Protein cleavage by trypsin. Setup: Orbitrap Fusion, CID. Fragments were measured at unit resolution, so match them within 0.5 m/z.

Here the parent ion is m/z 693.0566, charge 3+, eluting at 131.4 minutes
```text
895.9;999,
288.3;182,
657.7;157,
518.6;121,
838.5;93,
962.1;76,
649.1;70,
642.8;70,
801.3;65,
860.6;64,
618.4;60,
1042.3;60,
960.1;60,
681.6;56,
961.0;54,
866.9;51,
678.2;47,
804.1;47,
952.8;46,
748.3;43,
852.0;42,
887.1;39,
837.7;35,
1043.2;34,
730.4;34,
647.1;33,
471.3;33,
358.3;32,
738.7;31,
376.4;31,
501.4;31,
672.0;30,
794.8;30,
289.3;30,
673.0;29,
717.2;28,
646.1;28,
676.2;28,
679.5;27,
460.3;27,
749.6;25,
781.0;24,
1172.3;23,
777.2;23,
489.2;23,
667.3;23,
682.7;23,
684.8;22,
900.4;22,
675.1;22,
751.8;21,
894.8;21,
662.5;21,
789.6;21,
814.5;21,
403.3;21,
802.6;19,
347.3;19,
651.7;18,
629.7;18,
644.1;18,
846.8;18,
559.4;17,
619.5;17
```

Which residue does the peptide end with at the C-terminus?
Residue: arginine (R).

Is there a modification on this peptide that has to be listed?
Yes. Modification entry: a TMT 6/10/11-plex tag on the N-terminus, carbamidomethylation on C8 and a TMT 6/10/11-plex tag on K9.

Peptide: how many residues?
A total of 13 residues.

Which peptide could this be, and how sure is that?
  [TMT6plex]-QIFPVLDC[Carbamidomethyl]K[TMT6plex]DDLR [99%]

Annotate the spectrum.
[(288.3, "y2"), (358.3, "b1"), (403.3, "y3"), (471.3, "b2"), (518.6, "y6 2+"), (618.4, "b3"), (619.5, "b3 isotope"), (804.1, "y11 2+"), (814.5, "b5"), (860.6, "y12 2+"), (895.9, "b11 2+")]

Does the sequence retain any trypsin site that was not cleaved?
It contains 1, located after K9.